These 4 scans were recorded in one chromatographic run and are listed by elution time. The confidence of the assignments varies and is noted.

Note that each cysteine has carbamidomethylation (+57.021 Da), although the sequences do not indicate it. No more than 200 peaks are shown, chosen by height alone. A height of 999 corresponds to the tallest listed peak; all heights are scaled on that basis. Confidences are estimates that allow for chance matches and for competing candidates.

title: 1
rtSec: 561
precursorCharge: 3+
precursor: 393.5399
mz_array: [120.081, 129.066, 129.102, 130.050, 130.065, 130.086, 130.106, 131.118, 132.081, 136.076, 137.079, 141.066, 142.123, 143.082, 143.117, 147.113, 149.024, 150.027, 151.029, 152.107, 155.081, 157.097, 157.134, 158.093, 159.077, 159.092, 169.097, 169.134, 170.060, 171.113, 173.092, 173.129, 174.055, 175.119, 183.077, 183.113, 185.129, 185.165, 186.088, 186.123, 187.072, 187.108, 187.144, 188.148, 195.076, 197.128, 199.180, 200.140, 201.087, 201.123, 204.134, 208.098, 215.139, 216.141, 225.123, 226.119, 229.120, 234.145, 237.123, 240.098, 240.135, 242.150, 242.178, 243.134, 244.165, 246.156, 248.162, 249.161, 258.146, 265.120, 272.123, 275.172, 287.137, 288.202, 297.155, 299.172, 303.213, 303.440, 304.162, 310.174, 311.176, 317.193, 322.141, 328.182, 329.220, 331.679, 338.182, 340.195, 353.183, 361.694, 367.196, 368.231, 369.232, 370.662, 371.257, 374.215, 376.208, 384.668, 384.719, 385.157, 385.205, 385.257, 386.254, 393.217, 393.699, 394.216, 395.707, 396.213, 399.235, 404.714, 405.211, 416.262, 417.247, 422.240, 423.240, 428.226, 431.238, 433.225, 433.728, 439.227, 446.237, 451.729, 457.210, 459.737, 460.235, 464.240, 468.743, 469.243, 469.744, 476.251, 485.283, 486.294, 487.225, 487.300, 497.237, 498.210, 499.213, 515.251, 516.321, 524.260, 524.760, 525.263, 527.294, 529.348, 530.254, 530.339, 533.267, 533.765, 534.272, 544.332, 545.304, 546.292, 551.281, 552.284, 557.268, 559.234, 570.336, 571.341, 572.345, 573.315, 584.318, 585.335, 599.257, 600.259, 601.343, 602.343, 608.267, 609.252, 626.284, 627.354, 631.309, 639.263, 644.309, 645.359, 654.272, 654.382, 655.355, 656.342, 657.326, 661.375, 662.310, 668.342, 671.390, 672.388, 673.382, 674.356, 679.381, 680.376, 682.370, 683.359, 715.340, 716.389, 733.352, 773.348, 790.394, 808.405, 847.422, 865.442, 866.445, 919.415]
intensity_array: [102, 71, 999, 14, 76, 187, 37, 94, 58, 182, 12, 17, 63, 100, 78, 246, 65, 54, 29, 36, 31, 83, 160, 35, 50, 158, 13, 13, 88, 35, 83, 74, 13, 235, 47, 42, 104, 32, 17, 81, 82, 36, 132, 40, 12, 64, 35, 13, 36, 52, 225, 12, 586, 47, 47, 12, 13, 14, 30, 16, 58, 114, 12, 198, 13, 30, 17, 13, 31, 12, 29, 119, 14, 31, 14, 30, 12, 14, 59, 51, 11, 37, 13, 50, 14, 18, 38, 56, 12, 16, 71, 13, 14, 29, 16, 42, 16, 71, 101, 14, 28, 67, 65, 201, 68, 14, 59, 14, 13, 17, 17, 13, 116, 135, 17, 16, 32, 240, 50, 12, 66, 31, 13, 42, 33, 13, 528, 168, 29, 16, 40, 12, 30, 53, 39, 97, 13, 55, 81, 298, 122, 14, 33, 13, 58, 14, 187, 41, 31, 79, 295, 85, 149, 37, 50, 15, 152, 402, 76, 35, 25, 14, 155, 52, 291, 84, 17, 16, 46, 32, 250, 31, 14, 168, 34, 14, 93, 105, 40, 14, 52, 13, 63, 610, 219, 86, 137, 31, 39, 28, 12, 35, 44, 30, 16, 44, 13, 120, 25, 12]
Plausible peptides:
* LEAGEKEFAGK, 0.99
Chemical formula: C52H83N13O18; Cleavage: one end was not made by the enzyme; Residues whose order the peaks leave open: none
Peak labels:
120.08 immonium F
129.10 y1-H2O
130.09 y1-NH3
147.11 y1
186.12 y2-H2O
187.11 y2-NH3
204.13 y2
215.14 a2
216.14 a2 13C
225.12 b2-H2O
243.13 b2
258.15 y3-NH3
275.17 y3
331.68 y6-NH3++
340.20 y6++
353.18 b4-H2O
395.71 y7-H2O++
396.21 y7-H2O++ 13C
404.71 y7++
405.21 KEF internal
422.24 y4
423.24 y4 13C
433.23 y8++
433.73 y8++ 13C
459.74 y9-H2O++
460.24 y9-H2O++ 13C
468.74 y9++
469.24 y9++ 13C
469.74 y9++ 13C2
476.25 KEFA internal
524.26 y10-H2O++
524.76 y10-H2O++ 13C
525.26 y10-H2O++ 13C2
533.27 y10++
533.77 y10++ 13C
551.28 y5
552.28 y5 13C
679.38 y6
865.44 y8
866.45 y8 13C

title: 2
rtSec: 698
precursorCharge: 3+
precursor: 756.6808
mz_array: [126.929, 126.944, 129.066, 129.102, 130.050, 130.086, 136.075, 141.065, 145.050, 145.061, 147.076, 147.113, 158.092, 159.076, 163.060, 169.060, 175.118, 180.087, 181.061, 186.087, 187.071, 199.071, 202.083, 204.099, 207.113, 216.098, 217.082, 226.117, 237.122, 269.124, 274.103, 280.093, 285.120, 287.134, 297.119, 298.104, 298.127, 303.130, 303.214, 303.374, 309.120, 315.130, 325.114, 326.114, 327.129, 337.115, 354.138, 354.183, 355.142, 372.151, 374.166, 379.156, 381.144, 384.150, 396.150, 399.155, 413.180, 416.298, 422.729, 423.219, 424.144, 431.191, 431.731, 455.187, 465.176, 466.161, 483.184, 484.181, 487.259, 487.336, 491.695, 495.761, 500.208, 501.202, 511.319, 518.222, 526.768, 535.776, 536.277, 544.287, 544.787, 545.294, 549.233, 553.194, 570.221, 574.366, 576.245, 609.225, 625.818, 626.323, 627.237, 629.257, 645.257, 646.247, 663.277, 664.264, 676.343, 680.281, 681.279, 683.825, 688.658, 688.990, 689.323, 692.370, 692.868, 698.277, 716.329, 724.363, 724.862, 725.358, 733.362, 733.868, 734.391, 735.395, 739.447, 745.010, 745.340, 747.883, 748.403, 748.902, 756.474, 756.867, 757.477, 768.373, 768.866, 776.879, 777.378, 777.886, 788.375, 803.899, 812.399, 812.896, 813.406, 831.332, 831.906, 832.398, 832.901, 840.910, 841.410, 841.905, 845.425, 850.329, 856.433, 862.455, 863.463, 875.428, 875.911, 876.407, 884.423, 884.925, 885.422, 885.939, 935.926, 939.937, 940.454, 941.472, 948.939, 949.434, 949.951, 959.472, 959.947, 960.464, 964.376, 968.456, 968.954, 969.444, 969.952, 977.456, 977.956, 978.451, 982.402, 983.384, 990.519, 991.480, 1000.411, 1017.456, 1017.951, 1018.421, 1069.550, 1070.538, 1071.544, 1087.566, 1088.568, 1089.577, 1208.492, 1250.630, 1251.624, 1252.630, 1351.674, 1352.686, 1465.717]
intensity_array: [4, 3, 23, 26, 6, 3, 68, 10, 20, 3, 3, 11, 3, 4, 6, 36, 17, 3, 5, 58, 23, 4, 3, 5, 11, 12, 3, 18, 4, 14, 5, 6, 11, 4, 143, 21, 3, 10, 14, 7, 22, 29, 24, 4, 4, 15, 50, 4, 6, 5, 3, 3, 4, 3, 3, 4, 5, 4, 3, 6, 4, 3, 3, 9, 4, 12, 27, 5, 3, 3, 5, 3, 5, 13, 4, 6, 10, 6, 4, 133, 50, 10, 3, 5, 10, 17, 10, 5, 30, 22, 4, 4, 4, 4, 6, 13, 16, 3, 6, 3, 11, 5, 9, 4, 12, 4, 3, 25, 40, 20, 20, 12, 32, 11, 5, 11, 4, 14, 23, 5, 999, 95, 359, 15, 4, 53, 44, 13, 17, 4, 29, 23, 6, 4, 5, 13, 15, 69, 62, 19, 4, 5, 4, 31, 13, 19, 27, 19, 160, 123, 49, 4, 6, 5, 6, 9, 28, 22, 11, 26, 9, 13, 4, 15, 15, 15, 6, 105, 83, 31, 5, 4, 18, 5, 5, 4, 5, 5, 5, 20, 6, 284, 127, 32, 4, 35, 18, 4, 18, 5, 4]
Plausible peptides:
* EGQGESGASNTYPQQCSALRK, 0.99
Chemical formula: C91H146N30O36S; Cleavage: one end was not made by the enzyme; Residues whose order the peaks leave open: E1-G2
Peak labels:
129.07 GA internal
129.10 y1-H2O
130.09 y1-NH3
136.08 immonium Y
145.06 SG internal
147.11 y1
158.09 GQ-CO internal
159.08 a2
169.06 b2-H2O
186.09 GQ internal
187.07 b2
199.07 ES-H2O internal
202.08 SN internal
216.10 NT internal
217.08 ES internal
226.12 PQ internal
274.10 GES internal
285.12 SNT-H2O internal
287.13 a3
297.12 b3-H2O
298.10 b3-NH3
303.13 SNT internal
303.21 y2
315.13 b3
354.14 b4-H2O
355.14 b4-H2O 13C
372.15 b4
374.17 ASNT internal
416.30 y3
422.73 y7-H2O++
423.22 y7-NH3++
431.73 y7++
483.18 b5-H2O
487.34 y4
495.76 y8++
535.78 y9-NH3++
536.28 y9-NH3++ 13C
544.29 y9++
544.79 y9++ 13C
545.29 y9++ 13C2
574.37 y5
625.82 y10++
626.32 y10++ 13C
627.24 b7-H2O
676.34 y11++
698.28 b8-H2O
724.36 y12-H2O++
724.86 y12-H2O++ 13C
725.36 y12-H2O++ 13C2
733.36 y12++
733.87 y12++ 13C
734.39 y6
735.40 y6 13C
768.37 y13-NH3++
776.88 y13++
777.38 y13++ 13C
777.89 y13++ 13C2
812.40 y14++
812.90 y14++ 13C
831.91 y15-H2O++
832.40 y15-NH3++
832.90 y15-NH3++ 13C
840.91 y15++
841.41 y15++ 13C
841.91 y15++ 13C2
845.43 y7-NH3
862.46 y7
863.46 y7 13C
875.91 y16-NH3++
876.41 y16-NH3++ 13C
884.42 y16++
884.93 y16++ 13C
885.42 y16++ 13C2
939.94 y17-H2O++
948.94 y17++
949.43 y17++ 13C
968.46 y18-H2O++
968.95 y18-H2O++ 13C
977.46 y18++
977.96 y18++ 13C
978.45 y18++ 13C2
990.52 y8
1069.55 y9-H2O
1070.54 y9-NH3
1071.54 y9-NH3 13C
1087.57 y9
1088.57 y9 13C
1089.58 y9 13C2
1250.63 y10
1251.62 y10 13C
1252.63 y10 13C2
1351.67 y11
1352.69 y11 13C
1465.72 y12

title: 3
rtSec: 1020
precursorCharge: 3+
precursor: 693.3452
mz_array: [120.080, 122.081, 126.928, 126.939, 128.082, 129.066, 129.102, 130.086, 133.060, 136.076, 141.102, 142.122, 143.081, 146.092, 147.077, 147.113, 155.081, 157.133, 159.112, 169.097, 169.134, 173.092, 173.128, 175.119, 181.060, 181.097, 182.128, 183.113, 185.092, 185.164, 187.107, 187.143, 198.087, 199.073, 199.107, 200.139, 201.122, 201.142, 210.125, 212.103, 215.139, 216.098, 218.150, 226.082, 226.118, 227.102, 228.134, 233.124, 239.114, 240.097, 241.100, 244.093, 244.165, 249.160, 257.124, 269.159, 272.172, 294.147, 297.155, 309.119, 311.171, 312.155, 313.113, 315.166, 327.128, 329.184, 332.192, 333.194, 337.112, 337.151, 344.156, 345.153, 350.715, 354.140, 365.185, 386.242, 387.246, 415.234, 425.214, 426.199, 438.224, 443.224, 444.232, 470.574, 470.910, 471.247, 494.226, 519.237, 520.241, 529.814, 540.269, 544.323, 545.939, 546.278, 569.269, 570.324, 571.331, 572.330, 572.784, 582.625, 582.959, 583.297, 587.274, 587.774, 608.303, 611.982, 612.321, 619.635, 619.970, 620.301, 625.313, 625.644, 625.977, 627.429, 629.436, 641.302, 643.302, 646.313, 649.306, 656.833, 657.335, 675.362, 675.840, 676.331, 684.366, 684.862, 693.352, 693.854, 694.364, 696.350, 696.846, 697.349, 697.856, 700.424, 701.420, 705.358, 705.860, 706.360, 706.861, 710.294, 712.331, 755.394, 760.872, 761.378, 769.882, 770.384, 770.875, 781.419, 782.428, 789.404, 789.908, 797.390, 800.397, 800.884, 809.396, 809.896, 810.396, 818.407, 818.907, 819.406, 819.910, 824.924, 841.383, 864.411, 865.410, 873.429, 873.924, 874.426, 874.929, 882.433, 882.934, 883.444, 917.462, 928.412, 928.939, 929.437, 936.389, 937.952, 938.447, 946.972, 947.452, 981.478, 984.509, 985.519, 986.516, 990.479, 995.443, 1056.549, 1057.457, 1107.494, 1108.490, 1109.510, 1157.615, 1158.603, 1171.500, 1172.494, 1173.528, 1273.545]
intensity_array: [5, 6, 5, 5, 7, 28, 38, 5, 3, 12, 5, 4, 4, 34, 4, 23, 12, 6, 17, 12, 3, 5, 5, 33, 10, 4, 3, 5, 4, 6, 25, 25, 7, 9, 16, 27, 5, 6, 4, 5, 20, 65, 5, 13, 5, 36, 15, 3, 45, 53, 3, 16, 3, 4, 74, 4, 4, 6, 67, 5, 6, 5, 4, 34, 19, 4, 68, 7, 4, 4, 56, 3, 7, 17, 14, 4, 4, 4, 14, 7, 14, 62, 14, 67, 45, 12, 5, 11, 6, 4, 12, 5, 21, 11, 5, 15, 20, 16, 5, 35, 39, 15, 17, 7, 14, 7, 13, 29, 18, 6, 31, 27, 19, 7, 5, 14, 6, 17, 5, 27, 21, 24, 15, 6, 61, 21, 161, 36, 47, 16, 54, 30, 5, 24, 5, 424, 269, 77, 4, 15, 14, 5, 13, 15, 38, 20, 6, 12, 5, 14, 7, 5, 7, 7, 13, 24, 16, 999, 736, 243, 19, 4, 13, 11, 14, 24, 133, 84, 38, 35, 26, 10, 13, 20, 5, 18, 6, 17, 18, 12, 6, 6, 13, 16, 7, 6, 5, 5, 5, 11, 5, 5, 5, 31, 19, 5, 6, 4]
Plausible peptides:
* VSQQPEPPAAEEDRGLQAR, 0.99
Chemical formula: C86H140N28O32; Cleavage: one end was not made by the enzyme; Residues whose order the peaks leave open: V1-S2, A10-D13, G15-A18
Peak labels:
143.08 AA internal
159.11 a2
169.10 b2-H2O
175.12 y1
187.11 b2
198.09 SQ-H2O internal
199.11 PE-CO internal
216.10 SQ internal
226.12 QP internal
227.10 PE internal
257.12 QQ internal
297.16 b3-H2O
315.17 b3
344.16 SQQ internal
350.72 y6++
425.21 b4-H2O
426.20 b4-NH3
443.22 b4
444.23 b4 13C
544.32 y5
572.78 y10++
608.30 y11++
656.83 y12++
657.34 y12++ 13C
696.35 y13-H2O++
696.85 y13-NH3++
697.35 y13-NH3++ 13C
697.86 y13-NH3++ 13C2
700.42 y6
705.36 y13++
705.86 y13++ 13C
706.36 y13++ 13C2
706.86 y13++ 13C3
760.87 y14-H2O++
761.38 y14-H2O++ 13C
769.88 y14++
770.38 y14++ 13C
809.40 y15-H2O++
809.90 y15-NH3++
810.40 y15-NH3++ 13C
818.41 y15++
818.91 y15++ 13C
819.41 y15++ 13C2
819.91 y15++ 13C3
873.43 y16-H2O++
873.92 y16-NH3++
874.43 y16-NH3++ 13C
874.93 y16-NH3++ 13C2
882.43 y16++
882.93 y16++ 13C
937.95 y17-NH3++
938.45 y17-NH3++ 13C
981.48 y18-NH3++

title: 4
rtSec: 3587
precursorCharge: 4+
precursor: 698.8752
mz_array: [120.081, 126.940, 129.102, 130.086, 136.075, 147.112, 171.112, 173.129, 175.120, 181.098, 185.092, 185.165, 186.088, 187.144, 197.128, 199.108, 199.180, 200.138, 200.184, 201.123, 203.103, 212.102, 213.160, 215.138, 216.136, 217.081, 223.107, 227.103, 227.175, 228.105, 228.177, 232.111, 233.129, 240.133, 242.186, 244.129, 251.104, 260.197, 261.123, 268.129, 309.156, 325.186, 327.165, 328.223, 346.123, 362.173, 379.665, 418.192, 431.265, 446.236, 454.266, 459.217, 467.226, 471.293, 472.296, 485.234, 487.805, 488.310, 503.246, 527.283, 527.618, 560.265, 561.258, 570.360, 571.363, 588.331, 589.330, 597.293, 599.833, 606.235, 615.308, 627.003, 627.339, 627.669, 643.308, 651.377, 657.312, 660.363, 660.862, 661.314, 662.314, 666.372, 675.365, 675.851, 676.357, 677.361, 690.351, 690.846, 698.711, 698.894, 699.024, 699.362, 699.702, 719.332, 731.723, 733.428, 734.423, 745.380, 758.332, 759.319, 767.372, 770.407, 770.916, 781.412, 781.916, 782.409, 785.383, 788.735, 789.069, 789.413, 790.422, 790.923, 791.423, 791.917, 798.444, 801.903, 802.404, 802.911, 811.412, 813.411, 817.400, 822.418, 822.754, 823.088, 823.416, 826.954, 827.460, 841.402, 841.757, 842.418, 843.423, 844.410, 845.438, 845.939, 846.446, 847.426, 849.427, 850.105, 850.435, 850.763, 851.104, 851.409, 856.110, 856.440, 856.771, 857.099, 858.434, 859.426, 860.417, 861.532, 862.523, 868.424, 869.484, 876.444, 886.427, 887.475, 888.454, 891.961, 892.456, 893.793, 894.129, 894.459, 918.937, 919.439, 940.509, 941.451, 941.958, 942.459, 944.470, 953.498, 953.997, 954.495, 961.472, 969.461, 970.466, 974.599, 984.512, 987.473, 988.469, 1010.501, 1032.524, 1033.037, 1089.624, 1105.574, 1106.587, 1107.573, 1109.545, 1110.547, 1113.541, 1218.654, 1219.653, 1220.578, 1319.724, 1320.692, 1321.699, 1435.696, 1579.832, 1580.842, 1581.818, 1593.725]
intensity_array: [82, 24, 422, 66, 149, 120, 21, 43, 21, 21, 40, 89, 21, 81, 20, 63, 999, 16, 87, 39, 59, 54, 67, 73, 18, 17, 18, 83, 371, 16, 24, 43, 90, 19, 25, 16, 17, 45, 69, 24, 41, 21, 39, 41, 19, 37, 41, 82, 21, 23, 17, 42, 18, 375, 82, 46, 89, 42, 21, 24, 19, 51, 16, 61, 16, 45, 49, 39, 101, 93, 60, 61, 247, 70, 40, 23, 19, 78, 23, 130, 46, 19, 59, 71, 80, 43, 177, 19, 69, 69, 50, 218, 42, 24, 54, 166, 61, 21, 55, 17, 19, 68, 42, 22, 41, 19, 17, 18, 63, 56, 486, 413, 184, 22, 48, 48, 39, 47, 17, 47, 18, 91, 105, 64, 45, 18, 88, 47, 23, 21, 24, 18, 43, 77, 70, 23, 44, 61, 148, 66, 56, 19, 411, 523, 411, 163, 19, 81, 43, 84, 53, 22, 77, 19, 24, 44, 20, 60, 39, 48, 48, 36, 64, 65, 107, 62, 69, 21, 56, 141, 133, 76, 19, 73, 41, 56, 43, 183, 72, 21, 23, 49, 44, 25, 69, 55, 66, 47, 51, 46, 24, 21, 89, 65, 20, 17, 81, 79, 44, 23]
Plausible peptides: unassigned

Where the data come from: The proteins were cleaved with trypsin. The technique used to fragment the peptides was HCD.